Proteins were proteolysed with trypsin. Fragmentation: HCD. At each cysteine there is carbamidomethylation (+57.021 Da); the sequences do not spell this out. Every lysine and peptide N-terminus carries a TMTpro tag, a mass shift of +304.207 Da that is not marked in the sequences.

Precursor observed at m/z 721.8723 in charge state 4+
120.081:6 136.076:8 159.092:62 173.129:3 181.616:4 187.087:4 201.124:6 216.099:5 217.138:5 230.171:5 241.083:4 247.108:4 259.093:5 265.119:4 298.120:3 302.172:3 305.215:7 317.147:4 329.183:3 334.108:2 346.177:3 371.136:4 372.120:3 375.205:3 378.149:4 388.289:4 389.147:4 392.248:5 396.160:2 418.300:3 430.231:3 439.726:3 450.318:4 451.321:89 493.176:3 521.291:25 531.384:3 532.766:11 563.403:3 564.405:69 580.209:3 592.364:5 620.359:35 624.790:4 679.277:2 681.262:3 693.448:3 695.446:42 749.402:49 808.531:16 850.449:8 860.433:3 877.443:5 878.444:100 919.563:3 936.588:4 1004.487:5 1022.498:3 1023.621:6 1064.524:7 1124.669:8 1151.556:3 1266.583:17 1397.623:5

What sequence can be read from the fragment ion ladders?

Precursor (4+) at m/z 721.8723: neutral mass 2883.460 Da.

Beginning at water plus a proton (19.018), read the y ions from the C-terminus:
y1 451.321: +432.303 = K(+304.21)
y2 564.405: +113.084 = L/I
y3 695.446: +131.041 = M
y4 808.531: +113.085 = L/I
y5 936.588: +128.057 = Q
y6 1023.621: +87.033 = S
y7 1124.669: +101.048 = T
Step from the last y ion to MH+: 1759.80 = a gap that this step does not resolve

b ladder as read from the N-terminus, with a proton (1.007) as the base:
b1 392.248: +391.241 = S with the terminal +304.21
b2 521.291: +129.043 = E
b3 620.359: +99.068 = V
b4 749.402: +129.043 = E
b5 878.444: +129.042 = E
b6 1064.524: +186.080 = W
b7 1151.556: +87.032 = S
b8 1266.583: +115.027 = D
b9 1397.623: +131.040 = M

Across the two ladders, b 1397.623 to the complement of y 1124.669: 363.18 = a gap that this step does not resolve

Combined: SEVEEWSDM(363.18 Da)TSQLMLK. These steps give only the mass of each gap. Read L as L or I.

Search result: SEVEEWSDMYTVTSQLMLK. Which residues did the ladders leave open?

363.18: YTV, 363.179 by calculation
Calculated mass 2883.453 Da; observed 2883.460 Da.

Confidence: confident
Peak assignments:
136.076	immonium Y
159.092	immonium W
173.129	internal-TV-CO
201.124	internal-TV
216.099	internal-SQ
241.083	internal-EE-H2O
247.108	internal-YT-H2O
259.093	internal-EE
265.119	internal-YT
302.172	internal-TVT
305.215	cleaved tag
317.147	internal-TSQ
329.183	internal-SQL
334.108	internal-SDM
371.136	internal-WSD-H2O
378.149	internal-MYT-H2O
389.147	internal-WSD
392.248	b1
396.160	internal-MYT
430.231	internal-TSQL
451.321	y1
521.291	b2
564.405	y2
592.364	a3
620.359	b3
695.446	y3
749.402	b4
808.531	y4
850.449	a5
860.433	b5-H2O
878.444	b5
919.563	y5-NH3
936.588	y5
1023.621	y6
1064.524	b6
1124.669	y7
1151.556	b7
1266.583	b8
1397.623	b9